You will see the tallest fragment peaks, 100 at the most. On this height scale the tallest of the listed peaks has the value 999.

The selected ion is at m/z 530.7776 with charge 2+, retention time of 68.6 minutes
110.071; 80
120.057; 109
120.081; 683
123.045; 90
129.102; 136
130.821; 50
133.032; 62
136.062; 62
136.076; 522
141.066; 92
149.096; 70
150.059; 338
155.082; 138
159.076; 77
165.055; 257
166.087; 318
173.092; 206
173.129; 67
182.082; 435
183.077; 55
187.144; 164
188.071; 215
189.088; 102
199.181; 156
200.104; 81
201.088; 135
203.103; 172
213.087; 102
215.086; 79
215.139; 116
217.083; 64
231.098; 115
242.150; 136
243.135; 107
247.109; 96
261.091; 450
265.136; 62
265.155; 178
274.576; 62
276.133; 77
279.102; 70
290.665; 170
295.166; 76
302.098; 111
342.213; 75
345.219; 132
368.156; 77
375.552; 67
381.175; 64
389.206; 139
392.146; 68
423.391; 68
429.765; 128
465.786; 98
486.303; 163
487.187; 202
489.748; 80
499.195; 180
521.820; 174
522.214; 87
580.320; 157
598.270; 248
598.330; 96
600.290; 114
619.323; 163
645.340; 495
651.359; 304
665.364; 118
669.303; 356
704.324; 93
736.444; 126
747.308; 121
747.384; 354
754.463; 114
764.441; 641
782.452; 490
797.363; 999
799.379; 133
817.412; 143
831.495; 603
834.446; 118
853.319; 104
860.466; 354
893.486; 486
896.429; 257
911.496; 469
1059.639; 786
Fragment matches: y1+ (150.059) | a2+ (173.092) | b2-H2O+ (183.077) | b2+ (201.088) | y2-H2O+ (261.091) | y2+ (279.102) | b5-H2O++ (290.665) | b5-H2O+ (580.320) | b5+ (598.330) | y5+ (619.323) | b6-H2O+ (651.359) | y6+ (747.384) | a7+ (754.463) | b7-H2O+ (764.441) | b7+ (782.452) | y7+ (860.466) | b8-H2O+ (893.486) | b8+ (911.496)
Best candidate: EALQRALEM
Probability correct: 0.99
Next best: none in contention
Modified residues: none; Chemical formula: C44H77N13O15S; Monoisotopic mass: 1059.5383 Da; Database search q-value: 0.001; Protein match: AN1-type zinc finger protein 2B (ZFAND2B, Q8WV99); Position in protein: 200-208; Measured neutral mass: 1059.541 Da; Order taken from the database: E1-A2, A6-L7
Apparently also in the isolation window: TEHMVAQVF, charge 2, m/z 531.26; its peaks: y1+ (166.087) | b2+ (231.098) | y2+ (265.155) | b3+ (368.156) | b4+ (499.195) | b5+ (598.270) | b6+ (669.303) | b7+ (797.363) | b8+ (896.429)

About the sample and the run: The sample derives from Homo sapiens. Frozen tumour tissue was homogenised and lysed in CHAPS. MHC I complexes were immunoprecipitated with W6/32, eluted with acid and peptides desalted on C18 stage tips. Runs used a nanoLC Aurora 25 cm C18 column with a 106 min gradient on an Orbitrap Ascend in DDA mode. Experimental condition: material: primary tumor tissue (colon); clinical group: colorectal signet ring cell carcinoma; extract: HLA class I peptides (W6/32 immunoprecipitation). Peptides analyzed as is, no protease digest. The experiment used Orbitrap Ascend as its mass spectrometer.